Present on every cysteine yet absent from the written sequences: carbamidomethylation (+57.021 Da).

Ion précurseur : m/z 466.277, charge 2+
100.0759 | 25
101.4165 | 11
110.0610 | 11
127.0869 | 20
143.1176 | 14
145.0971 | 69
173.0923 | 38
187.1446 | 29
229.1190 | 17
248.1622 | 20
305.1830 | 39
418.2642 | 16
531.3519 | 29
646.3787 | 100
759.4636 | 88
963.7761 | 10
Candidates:
1. ATLDLLGTK (confidence 0.99)
Chemical formula: C41H74N10O14
Theoretical neutral mass: 930.5386 Da
Matched intensity: 78%
Bond coverage: 6 of 8
Species: Hypsibius exemplaris
Ion assignments: 646.3787 [y6], 759.4636 [y7], 145.0971 [a2], 305.1830 [y3], 173.0923 [b2], 531.3519 [y5], 248.1622 [y2], 229.1190 [int LD], 418.2642 [y4]

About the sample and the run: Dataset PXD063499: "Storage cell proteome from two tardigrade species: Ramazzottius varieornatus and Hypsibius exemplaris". Organisms in this study: Ramazzottius varieornatus and Hypsibius exemplaris. Sample details: material: storage cells; treatment: starved 48 h. The sample was digested using trypsin. Instrument: Orbitrap Exploris 480, HCD.